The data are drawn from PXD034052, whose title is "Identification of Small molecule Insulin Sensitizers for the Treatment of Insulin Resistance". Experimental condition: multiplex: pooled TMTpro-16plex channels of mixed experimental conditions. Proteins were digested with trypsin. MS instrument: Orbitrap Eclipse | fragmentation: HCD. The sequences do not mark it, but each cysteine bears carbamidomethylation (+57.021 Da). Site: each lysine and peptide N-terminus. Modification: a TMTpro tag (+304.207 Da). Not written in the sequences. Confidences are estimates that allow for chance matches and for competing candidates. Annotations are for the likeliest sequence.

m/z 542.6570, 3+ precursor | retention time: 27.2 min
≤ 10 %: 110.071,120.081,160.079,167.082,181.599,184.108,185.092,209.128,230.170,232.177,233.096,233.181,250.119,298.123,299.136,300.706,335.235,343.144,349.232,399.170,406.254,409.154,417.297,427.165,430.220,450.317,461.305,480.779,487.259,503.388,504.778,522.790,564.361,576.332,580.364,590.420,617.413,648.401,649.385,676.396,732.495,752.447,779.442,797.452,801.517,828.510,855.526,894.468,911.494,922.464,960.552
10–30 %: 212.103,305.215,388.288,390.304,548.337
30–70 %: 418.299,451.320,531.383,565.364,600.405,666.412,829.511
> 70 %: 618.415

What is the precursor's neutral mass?
Multiplying (m/z − 1.00728) by 3 gives a neutral mass of 1624.949 Da.

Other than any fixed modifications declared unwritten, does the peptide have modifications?
No, none.

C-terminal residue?
K (lysine).

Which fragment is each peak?
451.320 y1, 565.364 y2, 666.412 y3, 797.452 y4, 911.494 y5, 504.778 y6(2+), 418.299 b1, 531.383 b2, 618.415 b3, 829.511 b5, 960.552 b6, 548.337 y2-NH3, 648.401 y3-H2O, 649.385 y3-NH3, 779.442 y4-H2O, 894.468 y5-NH3, 600.405 b3-H2O, 390.304 a1, 503.388 a2, 590.420 a3, 801.517 a5, 167.082 int SP-H2O, 184.108 int PN-CO, 185.092 int SP, 212.103 int PN, 233.096 int MT, 299.136 int SPN, 343.144 int PNM, 305.215 cleaved tag

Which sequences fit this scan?
ILSPNMTNK
Certainty: 99%

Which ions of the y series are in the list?
y1, y2, y3, y4, y5 and y6.